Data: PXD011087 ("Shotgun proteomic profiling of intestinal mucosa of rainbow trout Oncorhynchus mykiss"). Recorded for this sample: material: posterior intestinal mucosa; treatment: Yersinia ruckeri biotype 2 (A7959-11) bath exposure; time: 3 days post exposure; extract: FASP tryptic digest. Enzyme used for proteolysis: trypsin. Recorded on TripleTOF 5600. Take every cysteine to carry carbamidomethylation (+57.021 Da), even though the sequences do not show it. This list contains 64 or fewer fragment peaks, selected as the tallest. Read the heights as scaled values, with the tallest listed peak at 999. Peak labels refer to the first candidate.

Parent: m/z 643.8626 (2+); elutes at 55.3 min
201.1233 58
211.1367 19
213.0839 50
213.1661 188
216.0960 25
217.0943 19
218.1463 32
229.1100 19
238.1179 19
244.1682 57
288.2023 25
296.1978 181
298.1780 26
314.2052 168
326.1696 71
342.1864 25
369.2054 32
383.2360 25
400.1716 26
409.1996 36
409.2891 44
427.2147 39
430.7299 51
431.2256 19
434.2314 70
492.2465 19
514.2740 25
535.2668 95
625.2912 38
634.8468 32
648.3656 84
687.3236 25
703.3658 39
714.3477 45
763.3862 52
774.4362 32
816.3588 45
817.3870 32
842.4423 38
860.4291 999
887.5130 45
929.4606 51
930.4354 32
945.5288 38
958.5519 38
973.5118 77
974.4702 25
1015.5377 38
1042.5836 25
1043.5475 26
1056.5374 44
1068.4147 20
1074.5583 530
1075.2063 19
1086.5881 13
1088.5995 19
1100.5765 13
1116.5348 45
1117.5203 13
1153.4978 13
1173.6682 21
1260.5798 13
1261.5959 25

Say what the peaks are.
201.12,y2-NH3
213.08,int. PD
218.15,y2
296.20,b3-H2O
314.21,b3
326.17,int. LPD
409.29,b4-H2O
427.21,int. TLPD
430.73,y8++
434.23,y4
535.27,y5
634.85,precursor-H2O++
648.37,y6
763.39,y7
860.43,y8
973.51,y9
1056.54,y10-H2O
1074.56,y10

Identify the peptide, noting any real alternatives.
  IVTLPDITSEAK (99%)

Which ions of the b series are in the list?
b3.

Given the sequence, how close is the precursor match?
Theoretical m/z = 643.8637, thus error = -1.8 ppm.